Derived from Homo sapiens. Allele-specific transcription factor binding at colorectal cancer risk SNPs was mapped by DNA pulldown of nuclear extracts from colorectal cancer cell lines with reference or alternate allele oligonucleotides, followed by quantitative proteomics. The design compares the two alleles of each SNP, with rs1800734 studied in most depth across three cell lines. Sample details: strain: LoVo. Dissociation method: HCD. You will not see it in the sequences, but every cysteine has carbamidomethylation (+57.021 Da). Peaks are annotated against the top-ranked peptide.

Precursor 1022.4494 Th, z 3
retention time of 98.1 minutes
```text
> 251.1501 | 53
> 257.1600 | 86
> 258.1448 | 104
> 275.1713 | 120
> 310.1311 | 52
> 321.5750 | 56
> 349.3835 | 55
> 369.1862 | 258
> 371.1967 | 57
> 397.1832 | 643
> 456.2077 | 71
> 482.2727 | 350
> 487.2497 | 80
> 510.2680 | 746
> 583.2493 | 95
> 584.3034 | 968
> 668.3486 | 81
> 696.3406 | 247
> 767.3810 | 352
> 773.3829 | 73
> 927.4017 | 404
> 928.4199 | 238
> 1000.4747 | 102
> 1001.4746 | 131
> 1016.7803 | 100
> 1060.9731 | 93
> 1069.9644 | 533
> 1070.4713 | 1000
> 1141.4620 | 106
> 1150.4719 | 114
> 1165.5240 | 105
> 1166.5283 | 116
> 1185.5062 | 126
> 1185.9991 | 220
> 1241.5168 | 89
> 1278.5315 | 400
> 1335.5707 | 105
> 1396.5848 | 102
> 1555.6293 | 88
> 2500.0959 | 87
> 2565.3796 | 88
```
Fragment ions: y18++ iso1 1070.4713, y5 584.3034, b5 510.2680, b4 397.1832, y18++ 1069.9644, b8 927.4017, y21++ 1278.5315, b7 767.3810, a5 482.2727, a4 369.1862, b6 696.3406, y20++ iso1 1185.9991, y20++ 1185.5062, y2 275.1713, y9 iso1 1166.5283, y19-NH3++ 1141.4620, y9 1165.5240, y2-NH3 258.1448, prec-NH3+++ 1016.7803, y18-H2O++ 1060.9731, b21++ 1241.5168, y2-H2O 257.1600, a6 668.3486, y4 487.2497, internal-HI 251.1501
Candidates, best first: {"TTGHIWACPPSEGDDYIFHCHPPDQK": "probable"}
Mods: only the fixed ones
Theoretical neutral mass: 3064.3232 Da
Intensity explained: 83%
Cleavages seen: 9 of 25
Observed mass: 3064.326 Da
Order taken from the database: T1-H4, P9-I17, F18-H21, P23-D24, Q25-K26